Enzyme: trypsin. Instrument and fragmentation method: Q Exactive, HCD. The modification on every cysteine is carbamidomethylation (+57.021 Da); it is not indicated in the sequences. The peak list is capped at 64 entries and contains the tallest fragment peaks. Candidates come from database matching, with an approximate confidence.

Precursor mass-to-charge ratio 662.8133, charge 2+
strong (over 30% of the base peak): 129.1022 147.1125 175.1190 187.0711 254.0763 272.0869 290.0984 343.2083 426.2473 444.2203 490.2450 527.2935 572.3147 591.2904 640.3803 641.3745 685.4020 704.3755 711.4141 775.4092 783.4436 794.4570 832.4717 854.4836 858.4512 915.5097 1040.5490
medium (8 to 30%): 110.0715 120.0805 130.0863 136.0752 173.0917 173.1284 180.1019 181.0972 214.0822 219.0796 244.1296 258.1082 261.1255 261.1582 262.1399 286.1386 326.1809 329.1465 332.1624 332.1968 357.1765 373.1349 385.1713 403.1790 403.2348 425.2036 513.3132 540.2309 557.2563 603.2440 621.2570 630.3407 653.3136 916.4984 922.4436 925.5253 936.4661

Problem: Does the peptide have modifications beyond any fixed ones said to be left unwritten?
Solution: Yes. Modification list: oxidation on M5 and oxidation on M11.

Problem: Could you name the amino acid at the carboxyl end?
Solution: R, arginine.

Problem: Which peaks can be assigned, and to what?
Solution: 175.1190 is y1 | 272.0869 is b3-H2O | 290.0984 is b3 | 332.1624 is LM[Oxidation]A internal | 385.1713 is b4-H2O | 403.1790 is b4 | 426.2473 is y4-CH4SO | 490.2450 is y4 | 527.2935 is y5-CH4SO | 557.2563 is b6-CH4SO | 591.2904 is y5 | 603.2440 is b6-H2O | 621.2570 is b6 | 640.3803 is y6-CH4SO | 704.3755 is y6 | 711.4141 is y7-CH4SO | 775.4092 is y7 | 858.4512 is y8-CH4SO | 922.4436 is y8

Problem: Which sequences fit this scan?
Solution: DSSLM[Oxidation]AITPAM[Oxidation]R (firm, 99%)

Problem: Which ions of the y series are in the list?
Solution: y1, y4, y5, y6, y7 and y8.

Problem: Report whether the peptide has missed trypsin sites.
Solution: No, none.